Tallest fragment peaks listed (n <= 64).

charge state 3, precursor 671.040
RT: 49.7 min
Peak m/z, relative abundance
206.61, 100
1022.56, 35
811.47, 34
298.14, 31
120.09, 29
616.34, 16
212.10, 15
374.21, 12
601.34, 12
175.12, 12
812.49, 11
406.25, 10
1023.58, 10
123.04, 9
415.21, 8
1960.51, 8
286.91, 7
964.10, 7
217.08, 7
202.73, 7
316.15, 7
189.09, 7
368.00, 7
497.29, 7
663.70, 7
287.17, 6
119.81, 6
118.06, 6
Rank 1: DTVVFSAGVIPNPLNIAQR (confidence 90%)
Modifications: none
Precursor neutral mass: 2010.098 Da
Ion assignments: 175.12 is y1; 189.09 is a2; 212.10 is int. PN; 217.08 is b2; 298.14 is b3-H2O; 316.15 is b3; 374.21 is y3; 406.25 is y7++; 415.21 is b4; 601.34 is y5; 811.47 is y7; 1022.56 is y9

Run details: The origin of the sample is Pyrococcus furiosus. Conditions of this sample: material: His-tag affinity eluate from cell lysate; genotype: His-tagged rpoD (RNA polymerase subunit D); treatment: pulldown bait: His-tagged RNA polymerase; time: 12 hours growth; medium: half-strength SME with yeast extract, peptone, pyruvate; setting: 95 °C, anaerobic. enzyme=trypsin. Instrument for these spectra: Q Exactive HF.